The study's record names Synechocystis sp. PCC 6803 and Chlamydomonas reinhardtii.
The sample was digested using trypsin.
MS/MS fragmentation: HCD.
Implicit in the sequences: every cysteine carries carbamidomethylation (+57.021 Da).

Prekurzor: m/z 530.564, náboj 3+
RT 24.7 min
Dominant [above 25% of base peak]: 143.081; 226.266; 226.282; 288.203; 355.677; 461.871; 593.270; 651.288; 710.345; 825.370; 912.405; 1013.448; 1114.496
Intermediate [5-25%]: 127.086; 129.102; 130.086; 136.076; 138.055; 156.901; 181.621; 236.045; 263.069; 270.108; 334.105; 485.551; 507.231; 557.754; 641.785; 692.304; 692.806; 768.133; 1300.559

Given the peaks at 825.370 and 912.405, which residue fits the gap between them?
That is a gap of 87.035, so it matches serine (S) (residue mass 87.032).

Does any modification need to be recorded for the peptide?
Yes - oxidation on M3.

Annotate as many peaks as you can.
| m/z | ion |
|---|---|
| 710.35 | y5 |
| 355.68 | y5^2+ |
| 825.37 | y6 +D |
| 912.41 | y7 +S |
| 1013.45 | y8 +T |
| 507.23 | y8^2+ |
| 1114.50 | y9 +T |
| 557.75 | y9^2+ |
| 593.27 | y10^2+ +A |
| 1300.56 | y11 +D |
| 143.08 | b2 +AA |
| 129.10 | y1-18 |
| 130.09 | y1-17 |
| 641.79 | y11-18^2+ |
| 263.07 | int M[+15.9949]D |
| 334.11 | int AM[+15.9949]D |
| 136.08 | immonium Y |

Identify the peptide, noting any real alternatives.
AAM[+15.9949]DATTSDYDREK
Assignment confidence: high, 99%
Competing matches: none